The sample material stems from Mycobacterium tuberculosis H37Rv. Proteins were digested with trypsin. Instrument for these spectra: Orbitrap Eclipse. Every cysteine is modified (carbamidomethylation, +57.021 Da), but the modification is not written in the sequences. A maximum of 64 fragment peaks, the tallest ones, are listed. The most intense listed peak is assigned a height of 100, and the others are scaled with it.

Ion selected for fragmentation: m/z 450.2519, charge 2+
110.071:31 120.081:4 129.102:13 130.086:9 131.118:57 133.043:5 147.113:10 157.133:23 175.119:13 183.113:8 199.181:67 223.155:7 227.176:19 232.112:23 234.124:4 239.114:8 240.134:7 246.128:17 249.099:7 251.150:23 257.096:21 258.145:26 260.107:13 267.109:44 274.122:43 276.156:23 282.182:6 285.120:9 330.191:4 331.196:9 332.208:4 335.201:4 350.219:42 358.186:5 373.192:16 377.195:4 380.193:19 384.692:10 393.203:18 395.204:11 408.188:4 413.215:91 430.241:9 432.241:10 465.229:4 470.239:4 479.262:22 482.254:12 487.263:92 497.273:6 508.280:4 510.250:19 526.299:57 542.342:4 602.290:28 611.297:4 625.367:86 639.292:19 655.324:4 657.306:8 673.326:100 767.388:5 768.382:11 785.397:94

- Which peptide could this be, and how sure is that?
  1. LLADGPASR (confident, 99%)

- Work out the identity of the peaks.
  673.326 (y7), 487.263 (y5), 413.215 (y4-NH3), 199.181 (a2), 602.290 (y6), 227.176 (b2), 175.119 (y1), 430.241 (y4), 470.239 (y5-NH3)

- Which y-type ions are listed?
  y1, y4, y5, y6 and y7.

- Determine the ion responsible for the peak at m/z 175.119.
  Ion y1 is the peak at m/z 175.119: the last residue (R), charge 1+.

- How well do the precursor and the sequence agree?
  The calculated value is m/z 450.2509, and the resulting error is +2.2 ppm.